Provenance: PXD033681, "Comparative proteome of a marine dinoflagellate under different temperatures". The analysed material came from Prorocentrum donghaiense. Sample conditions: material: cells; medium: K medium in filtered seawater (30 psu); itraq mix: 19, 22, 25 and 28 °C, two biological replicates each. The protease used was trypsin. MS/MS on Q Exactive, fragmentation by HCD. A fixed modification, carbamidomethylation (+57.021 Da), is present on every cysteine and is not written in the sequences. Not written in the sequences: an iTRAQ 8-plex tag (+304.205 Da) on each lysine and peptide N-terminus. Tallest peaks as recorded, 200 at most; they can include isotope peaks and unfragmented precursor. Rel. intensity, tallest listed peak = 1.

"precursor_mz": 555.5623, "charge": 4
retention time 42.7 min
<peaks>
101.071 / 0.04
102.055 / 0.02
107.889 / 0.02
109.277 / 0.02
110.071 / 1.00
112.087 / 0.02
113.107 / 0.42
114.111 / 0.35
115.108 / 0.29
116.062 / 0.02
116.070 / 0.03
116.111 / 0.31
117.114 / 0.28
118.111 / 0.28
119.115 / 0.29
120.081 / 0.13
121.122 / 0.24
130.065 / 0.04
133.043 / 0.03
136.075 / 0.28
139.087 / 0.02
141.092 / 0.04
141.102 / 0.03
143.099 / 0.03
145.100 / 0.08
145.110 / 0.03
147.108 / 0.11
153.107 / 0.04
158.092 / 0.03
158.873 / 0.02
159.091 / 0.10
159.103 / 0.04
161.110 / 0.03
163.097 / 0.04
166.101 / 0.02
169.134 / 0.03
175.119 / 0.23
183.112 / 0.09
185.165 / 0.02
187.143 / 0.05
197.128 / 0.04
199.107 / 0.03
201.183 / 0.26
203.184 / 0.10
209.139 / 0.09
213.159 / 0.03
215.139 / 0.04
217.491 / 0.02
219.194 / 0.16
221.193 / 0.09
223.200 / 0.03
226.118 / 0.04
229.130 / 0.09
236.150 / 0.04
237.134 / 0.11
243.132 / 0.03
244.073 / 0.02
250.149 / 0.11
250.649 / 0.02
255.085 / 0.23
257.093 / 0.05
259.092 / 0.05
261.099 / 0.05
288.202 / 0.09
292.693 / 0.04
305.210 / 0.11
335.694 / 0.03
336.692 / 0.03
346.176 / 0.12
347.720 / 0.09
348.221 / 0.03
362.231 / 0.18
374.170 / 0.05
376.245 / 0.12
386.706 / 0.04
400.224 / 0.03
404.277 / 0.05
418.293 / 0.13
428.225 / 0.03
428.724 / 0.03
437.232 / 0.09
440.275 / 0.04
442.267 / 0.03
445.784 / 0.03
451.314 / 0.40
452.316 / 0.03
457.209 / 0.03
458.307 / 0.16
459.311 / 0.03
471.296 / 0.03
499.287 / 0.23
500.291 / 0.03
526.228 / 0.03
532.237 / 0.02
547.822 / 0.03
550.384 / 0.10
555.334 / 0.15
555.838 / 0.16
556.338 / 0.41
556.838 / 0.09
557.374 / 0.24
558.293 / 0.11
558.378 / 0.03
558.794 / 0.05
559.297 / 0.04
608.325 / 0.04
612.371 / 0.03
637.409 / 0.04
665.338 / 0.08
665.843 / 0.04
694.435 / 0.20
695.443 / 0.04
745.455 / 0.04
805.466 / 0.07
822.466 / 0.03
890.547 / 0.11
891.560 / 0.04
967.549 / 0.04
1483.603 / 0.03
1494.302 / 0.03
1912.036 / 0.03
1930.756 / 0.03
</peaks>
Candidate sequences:
1. GHICTLEVDPVHVIVAR 99%
Molecular formula: C91[13C]7H163N28[15N]O27S; Calculated mass: 2218.2199 Da; Precursor error: +0.1 ppm; Backbone bonds with an ion: 11 of 16; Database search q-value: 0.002; Source protein: catechol O-methyltransferase (PCOR1329_LOCUS1207, A0ABN9PAP4); Residues: 99-115; Measured neutral mass: 2218.220 Da; Order not fixed by the main ion series: L6-E7, V8-D9, P10-V11, I14-A16
Fragment matches: 175.119 y1; 458.307 y4; 557.374 y5; 694.435 y6; 347.720 y6²⁺; 890.547 y8; 445.784 y8²⁺; 362.231 b1; 499.287 b2; 250.149 b2²⁺; 612.371 b3; 386.706 b4²⁺; 437.232 b5²⁺; 558.293 b7²⁺; 665.338 b9²⁺; 158.092 y1-NH3; 229.130 y2-NH3; 428.225 b5-H2O²⁺; 471.296 a2; 169.134 internal PV-CO; 185.165 internal VI-CO; 187.143 internal TL-CO; 197.128 internal PV; 209.139 internal VH-CO; 213.159 internal VI; 215.139 internal TL; 237.134 internal VH; 243.132 internal LE; 102.055 imm E; 110.071 imm H; 112.087 imm R-NH3; 133.043 imm C(cam); 305.210 whole tag; 113.107 tag reporter; 114.111 tag reporter; 115.108 tag reporter; 116.111 tag reporter; 117.114 tag reporter; 118.111 tag reporter; 119.115 tag reporter; 121.122 tag reporter; 250.649 b2²⁺ M+1; 348.221 y6²⁺ M+1; 428.724 b5-H2O²⁺ M+1; 459.311 y4 M+1; 500.291 b2 M+1; 558.378 y5 M+1; 558.794 b7²⁺ M+1; 559.297 b7²⁺ M+2; 665.843 b9²⁺ M+1; 695.443 y6 M+1